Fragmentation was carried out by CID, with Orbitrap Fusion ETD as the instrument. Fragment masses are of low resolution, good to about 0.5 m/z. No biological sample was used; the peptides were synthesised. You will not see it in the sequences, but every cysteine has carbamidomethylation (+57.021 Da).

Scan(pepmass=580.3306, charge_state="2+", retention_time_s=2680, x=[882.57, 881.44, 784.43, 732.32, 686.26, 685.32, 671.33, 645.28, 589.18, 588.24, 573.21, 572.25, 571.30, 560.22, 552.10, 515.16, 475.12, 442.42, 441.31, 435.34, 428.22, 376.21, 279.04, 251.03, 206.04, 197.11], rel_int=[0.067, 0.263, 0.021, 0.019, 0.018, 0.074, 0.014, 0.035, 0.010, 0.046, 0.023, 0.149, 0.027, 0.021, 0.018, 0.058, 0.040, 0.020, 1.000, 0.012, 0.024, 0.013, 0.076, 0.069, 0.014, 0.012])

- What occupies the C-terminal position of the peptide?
  K, that is, lysine.

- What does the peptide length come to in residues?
  11 residues long.

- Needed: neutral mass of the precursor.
  Computed: 1158.647 Da. Method: (m/z − 1.00728) × 2.

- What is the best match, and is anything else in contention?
  MFPVIGSPLAK
Conf.: 0.99
Could also be: -

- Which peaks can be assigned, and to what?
  y4+	428.22
y5+ +S	515.16
y6+ +G	572.25
y7+ +I	685.32
y8+ +V	784.43
y9+ +P	881.44
y9++	441.31
b2+ +MF	279.04
b4+ +PV	475.12
b5+ +I	588.24
b6+ +G	645.28
b7+ +S	732.32
a2+	251.03
a5+	560.22
y6+ M+1	573.21
b5+ M+1	589.18
y7+ M+1	686.26
y9+ M+1	882.57

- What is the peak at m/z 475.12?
  Ion: b4+. m/z: 475.12. Corresponds to the first 4 residues (MFPV), charge 1+.

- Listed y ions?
  y4, y5, y6, y7, y8 and y9.

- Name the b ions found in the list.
  b2, b4, b5, b6 and b7.